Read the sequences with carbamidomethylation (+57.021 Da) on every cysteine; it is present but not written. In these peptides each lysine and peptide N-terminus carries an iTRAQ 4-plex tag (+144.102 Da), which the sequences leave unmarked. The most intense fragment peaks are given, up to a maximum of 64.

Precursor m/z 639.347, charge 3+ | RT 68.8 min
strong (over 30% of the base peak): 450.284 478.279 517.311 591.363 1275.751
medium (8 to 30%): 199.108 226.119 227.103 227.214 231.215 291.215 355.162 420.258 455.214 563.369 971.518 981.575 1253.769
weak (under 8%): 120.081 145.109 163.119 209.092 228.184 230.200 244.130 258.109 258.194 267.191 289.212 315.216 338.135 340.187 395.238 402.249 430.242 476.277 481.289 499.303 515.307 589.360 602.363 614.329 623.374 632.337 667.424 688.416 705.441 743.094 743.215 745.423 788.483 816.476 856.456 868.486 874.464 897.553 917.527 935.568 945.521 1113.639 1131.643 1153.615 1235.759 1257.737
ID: IGYLPQEPELDPEK
Confidence: 0.99
Competing matches: -
Elemental formula: C82[13C]6H138N18[15N]2O27 | Calculated monoisotopic mass: 1915.0182 Da | Cleavages seen: 13 of 13 | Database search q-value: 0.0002
Annotation:
cleaved tag	145.109
internal EP-28	199.108
internal EP-18	209.092
internal PQ	226.119
internal EP	227.103
a1	230.200
internal QE	258.109
b1	258.194
y1	291.215
b2	315.216
internal PEL	340.187
internal PQE	355.162
y2-18	402.249
y2	420.258
a3	450.284
internal PELD	455.214
b3	478.279
y3-18	499.303
y3	517.311
a4	563.369
b4	591.363
y4-18	614.329
y4	632.337
b5	688.416
y5	745.423
a6	788.483
b6	816.476
y6-18	856.456
y6	874.464
a7	917.527
b7	945.521
y7	971.518

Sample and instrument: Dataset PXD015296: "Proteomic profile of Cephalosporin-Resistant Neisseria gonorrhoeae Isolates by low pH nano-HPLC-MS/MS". Derived from Neisseria gonorrhoeae. Conditions of this sample: material: cells; medium: GC agar; time: 20 h growth; extract: whole-cell lysate, tryptic peptides; itraq channels: reference strain ATCC 49226 (114) and three cephalosporin-resistant clinical isolates (115, 116, 117). Enzyme: trypsin. Spectra were acquired on Q Exactive.